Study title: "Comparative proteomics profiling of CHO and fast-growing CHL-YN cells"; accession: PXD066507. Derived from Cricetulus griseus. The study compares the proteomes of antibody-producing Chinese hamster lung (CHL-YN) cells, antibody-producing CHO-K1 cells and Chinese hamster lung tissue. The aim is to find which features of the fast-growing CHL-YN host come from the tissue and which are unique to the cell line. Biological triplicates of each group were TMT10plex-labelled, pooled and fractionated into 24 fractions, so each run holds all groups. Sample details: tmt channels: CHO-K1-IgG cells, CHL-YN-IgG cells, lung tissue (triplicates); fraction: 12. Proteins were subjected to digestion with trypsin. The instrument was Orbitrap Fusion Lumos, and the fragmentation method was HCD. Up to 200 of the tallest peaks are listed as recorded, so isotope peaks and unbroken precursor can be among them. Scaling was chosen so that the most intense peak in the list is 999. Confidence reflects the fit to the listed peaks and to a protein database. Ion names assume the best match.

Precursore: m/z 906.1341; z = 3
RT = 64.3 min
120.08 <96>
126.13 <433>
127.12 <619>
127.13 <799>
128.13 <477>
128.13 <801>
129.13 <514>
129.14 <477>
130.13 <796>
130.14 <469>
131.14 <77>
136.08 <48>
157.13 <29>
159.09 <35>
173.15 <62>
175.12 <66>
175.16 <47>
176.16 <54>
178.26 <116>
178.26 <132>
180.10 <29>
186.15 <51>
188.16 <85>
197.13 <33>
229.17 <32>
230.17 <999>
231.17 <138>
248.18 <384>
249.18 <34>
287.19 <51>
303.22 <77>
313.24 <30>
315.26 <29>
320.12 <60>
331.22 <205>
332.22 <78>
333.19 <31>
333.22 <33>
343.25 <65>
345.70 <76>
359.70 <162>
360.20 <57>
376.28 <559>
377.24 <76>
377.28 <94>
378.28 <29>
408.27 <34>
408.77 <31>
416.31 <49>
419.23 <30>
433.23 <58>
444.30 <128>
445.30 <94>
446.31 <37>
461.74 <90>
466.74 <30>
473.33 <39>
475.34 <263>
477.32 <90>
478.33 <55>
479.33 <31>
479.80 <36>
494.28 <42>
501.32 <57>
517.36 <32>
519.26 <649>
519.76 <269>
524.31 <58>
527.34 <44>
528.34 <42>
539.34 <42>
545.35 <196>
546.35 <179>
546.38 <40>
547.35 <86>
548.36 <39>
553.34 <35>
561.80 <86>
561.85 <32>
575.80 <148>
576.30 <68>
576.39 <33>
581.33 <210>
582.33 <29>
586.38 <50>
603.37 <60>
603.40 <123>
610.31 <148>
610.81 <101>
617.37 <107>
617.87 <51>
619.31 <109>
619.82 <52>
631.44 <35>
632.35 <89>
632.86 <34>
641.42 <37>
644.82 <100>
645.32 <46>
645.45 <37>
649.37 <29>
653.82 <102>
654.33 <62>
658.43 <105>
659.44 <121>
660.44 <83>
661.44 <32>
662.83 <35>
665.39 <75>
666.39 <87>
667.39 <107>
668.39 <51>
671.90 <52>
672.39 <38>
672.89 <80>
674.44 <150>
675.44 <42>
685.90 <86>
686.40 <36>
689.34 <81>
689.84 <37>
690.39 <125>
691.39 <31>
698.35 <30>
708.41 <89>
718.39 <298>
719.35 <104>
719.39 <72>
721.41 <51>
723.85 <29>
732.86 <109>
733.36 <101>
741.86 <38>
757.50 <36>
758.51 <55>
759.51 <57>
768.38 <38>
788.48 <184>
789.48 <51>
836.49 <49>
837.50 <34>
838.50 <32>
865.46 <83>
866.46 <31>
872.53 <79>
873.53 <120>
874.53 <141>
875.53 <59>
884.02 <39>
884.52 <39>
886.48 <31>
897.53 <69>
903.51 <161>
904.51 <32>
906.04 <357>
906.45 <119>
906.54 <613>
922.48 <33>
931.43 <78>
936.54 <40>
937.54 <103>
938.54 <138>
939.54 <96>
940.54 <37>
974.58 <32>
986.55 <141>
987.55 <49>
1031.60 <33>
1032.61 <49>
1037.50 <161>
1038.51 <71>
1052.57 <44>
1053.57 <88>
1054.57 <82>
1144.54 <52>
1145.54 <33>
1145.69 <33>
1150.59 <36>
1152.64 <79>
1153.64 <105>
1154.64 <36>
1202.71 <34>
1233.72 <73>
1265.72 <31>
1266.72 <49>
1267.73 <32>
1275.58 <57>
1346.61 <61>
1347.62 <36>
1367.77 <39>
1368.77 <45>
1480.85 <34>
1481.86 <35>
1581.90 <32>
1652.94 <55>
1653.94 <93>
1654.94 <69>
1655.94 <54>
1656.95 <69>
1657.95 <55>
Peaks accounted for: 175.12 is y1 +R; 333.19 is y3 +TG; 719.35 is y6 +WAE; 931.43 is y8 +PD; 1144.54 is y11 +GGV; 1275.58 is y12 +M; 1346.61 is y13 +A; 343.25 is b1 +(tmt)-L; 479.80 is b4++ +K(tmt)EE; 553.34 is b5++ +F; 1233.72 is b6 +Q; 617.37 is b6++; 685.90 is b7++ +H; 721.41 is b8++ +A; 315.26 is a1; 120.08 is immonium F; 159.09 is immonium W; 230.17 is cleaved tag; 126.13 is reporter ion; 127.12 is reporter ion; 127.13 is reporter ion; 128.13 is reporter ion; 128.13 is reporter ion; 129.13 is reporter ion; 129.14 is reporter ion; 130.13 is reporter ion; 130.14 is reporter ion; 131.14 is reporter ion; 231.17 is cleaved tag isotope; 617.87 is b6++ isotope; 686.40 is b7++ isotope; 1145.54 is y11 isotope; 1347.62 is y13 isotope
Assignment: (tmt)-LK(tmt)EEFQHAMGGVPDWAETGR
Est. probability: 0.90
Modified residues: a TMT 6/10/11-plex tag on the N-terminus and a TMT 6/10/11-plex tag on K2
Chemical formula: C115[13C]8H188N30[15N]2O35S
Calculated mass: 2715.3845 Da
Precursor mass error: -1.5 ppm
Matched intensity: 36%
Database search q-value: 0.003
Measured neutral mass: 2715.380 Da
Order taken from the database: K2-E4, G10-V12, P13-D14, W15-E17, T18-G19
Probable second peptide in the scan: (tmt)-FFGHFGDLSSASAIM(ox)NNAQVK(tmt), charge 3, m/z 905.80; its peaks: 376.28 is y1; 475.34 is y2; 524.31 is b2; 581.33 is b3; 603.40 is y3; 674.44 is y4; 718.39 is b4; 788.48 is y5; 865.46 is b5; 922.48 is b6; 1037.50 is b7; 1150.59 is b8